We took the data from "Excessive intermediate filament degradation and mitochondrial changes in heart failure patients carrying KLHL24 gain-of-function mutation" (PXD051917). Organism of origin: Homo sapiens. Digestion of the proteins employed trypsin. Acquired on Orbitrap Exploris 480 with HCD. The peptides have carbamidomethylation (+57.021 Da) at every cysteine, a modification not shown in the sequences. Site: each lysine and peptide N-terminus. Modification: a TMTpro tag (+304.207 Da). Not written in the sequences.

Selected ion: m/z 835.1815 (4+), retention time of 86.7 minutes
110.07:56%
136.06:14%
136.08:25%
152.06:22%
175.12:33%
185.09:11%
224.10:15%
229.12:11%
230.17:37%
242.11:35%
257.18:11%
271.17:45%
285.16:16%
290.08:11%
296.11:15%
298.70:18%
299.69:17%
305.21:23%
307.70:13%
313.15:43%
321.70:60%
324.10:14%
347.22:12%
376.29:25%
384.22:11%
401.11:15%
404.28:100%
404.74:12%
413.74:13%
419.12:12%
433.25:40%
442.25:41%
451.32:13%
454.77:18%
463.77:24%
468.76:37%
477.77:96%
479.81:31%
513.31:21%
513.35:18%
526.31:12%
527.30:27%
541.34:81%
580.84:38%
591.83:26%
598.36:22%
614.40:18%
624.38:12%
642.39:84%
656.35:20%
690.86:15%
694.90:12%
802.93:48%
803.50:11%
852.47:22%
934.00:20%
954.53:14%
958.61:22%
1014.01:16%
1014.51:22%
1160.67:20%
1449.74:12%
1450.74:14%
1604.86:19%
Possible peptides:
1) VHTPSGAVEECYVSELDSDKHTIR, high
Modified residues: only the fixed ones | Formula: C131[13C]14H231N35[15N]4O48S | Monoisotopic mass: 3336.6906 Da | Bonds covered: 17 of 23 | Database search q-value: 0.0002 | Protein: Filamin-C (FLNC, Q14315) | Location: 2444-2467 | Residues the ladder does not order: P4-S5, S14-E15, L16-D17, S18-D19, H21-I23
Assigned peaks: immonium H at 110.07, immonium Y at 136.08, y1 at 175.12, internal PS at 185.09, internal PSG-18 at 224.10, internal VE at 229.12, internal PSG at 242.11, b2^2+ at 271.17, internal EC at 290.08, internal CY-28 at 296.11, intact tag at 305.21, internal PSGA at 313.15, b3^2+ at 321.70, internal CY at 324.10, a1 at 376.29, internal EEC-18 at 401.11, b1 at 404.28, b5-18^2+ at 404.74, b5^2+ at 413.74, internal EEC at 419.12, b6-18^2+ at 433.25, b6^2+ at 442.25, b7-18^2+ at 468.76, b7^2+ at 477.77, y5^2+ at 479.81, a2 at 513.35, y4 at 526.31, b8^2+ at 527.30, b2 at 541.34, y7^2+ at 580.84, b9^2+ at 591.83, a3 at 614.40, b3-18 at 624.38, b3 at 642.39, b10^2+ at 656.35, y9^2+ at 694.90, y11^2+ at 802.93, y12^2+ at 852.47, y13^2+ at 934.00, b7 at 954.53, y5 at 958.61, y14^2+ at 1014.01, y14^2+ iso1 at 1014.51, y7 at 1160.67, y11 at 1604.86